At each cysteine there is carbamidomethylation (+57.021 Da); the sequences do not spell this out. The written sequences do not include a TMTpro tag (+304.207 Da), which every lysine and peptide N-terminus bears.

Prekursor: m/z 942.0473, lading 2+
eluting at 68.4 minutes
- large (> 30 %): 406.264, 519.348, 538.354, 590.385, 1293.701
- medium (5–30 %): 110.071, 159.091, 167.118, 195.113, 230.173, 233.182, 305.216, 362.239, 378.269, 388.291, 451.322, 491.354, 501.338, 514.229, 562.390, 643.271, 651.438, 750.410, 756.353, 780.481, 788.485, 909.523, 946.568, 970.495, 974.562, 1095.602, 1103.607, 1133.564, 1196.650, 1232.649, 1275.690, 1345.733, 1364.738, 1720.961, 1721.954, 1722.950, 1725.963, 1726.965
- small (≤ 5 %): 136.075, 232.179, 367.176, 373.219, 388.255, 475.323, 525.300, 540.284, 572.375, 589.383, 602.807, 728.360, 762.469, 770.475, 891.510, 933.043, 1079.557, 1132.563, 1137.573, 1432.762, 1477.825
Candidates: {"TLAPTWEELSK": 0.99}
Calculated mass: 1882.0697 Da; Explained intensity: 75%; Cleavages seen: 10 of 10; Measured neutral mass: 1882.080 Da; Residues the ladder does not order: none
Fragment assignments:
- 590.385: b3
- 519.348: b2
- 406.264: b1
- 1293.701: y8
- 538.354: y2
- 451.322: y1
- 651.438: y3
- 780.481: y4
- 305.216: whole tag
- 909.523: y5
- 562.390: a3
- 788.485: b5
- 1232.649: b8
- 1095.602: y6
- 491.354: a2
- 643.271: PTWEE internal
- 1364.738: y9
- 1103.607: b7
- 501.338: b2-H2O
- 1345.733: b9
- 514.229: PTWE internal
- 974.562: b6
- 159.091: immonium W
- 1275.690: y8-H2O
- 378.269: a1
- 1196.650: y7
- 756.353: PTWEEL internal
- 946.568: a6
- 1477.825: y10
- 1432.762: b10
- 891.510: y5-H2O
- 770.475: b5-H2O
- 762.469: y4-H2O
- 572.375: b3-H2O
- 933.043: parent-H2O(2+)

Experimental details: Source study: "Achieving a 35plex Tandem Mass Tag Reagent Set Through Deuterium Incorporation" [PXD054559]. Species: Homo sapiens. Sample details: material: cells. For digestion, trypsin was used. Spectra were acquired by HCD fragmentation.